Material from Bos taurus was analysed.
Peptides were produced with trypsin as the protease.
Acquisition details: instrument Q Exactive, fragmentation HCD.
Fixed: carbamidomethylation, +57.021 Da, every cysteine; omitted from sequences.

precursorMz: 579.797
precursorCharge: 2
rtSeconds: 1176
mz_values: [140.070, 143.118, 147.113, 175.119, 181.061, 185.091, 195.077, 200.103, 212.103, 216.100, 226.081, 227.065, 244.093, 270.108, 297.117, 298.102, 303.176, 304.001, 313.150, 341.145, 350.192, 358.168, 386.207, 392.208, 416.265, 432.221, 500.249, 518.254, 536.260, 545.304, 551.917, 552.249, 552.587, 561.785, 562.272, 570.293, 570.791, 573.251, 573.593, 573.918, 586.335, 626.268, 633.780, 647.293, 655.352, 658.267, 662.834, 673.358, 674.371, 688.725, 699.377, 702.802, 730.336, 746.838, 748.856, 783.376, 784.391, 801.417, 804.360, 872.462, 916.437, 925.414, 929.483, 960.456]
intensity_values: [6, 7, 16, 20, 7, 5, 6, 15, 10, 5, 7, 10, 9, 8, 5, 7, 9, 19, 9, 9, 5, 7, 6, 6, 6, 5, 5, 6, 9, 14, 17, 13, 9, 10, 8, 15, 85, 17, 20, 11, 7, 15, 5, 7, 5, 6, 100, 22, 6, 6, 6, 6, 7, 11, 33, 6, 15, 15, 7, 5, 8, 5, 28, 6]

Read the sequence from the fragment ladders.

Converting the precursor at m/z 579.797 (2+) to neutral mass gives 1157.579 Da.

y ladder from the C-terminus, baseline water + proton = 19.018:
y1 175.119: +156.101 = R
y2 303.176: +128.057 = Q
y3 416.265: +113.089 = L/I
y4 545.304: +129.039 = E
y5 673.358: +128.054 = Q
y6 801.417: +128.059 = Q
y7 872.462: +71.045 = A
y8 929.483: +57.021 = G
What is left from the last y ion to MH+: 229.10 = a gap (could be Q + T, in either order)

Putting the steps together: <229.10>GAQQELQR. This is not a full sequence. Leu and Ile weigh the same, so both are written L.

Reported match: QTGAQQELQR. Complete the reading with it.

QT accounts for the 229.10 gap (calc. 229.106).
The whole peptide comes to 1157.579 Da, against 1157.579 measured.

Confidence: confident
Marked peaks:
mz,ion
175.12,y1
212.10,b2-H2O
270.11,b3-NH3
303.18,y2
341.15,b4-NH3
358.17,b4
392.21,y6-H2O++
416.27,y3
545.30,y4
570.79,precursor-H2O++
655.35,y5-H2O
673.36,y5
784.39,y6-NH3
801.42,y6
872.46,y7
929.48,y8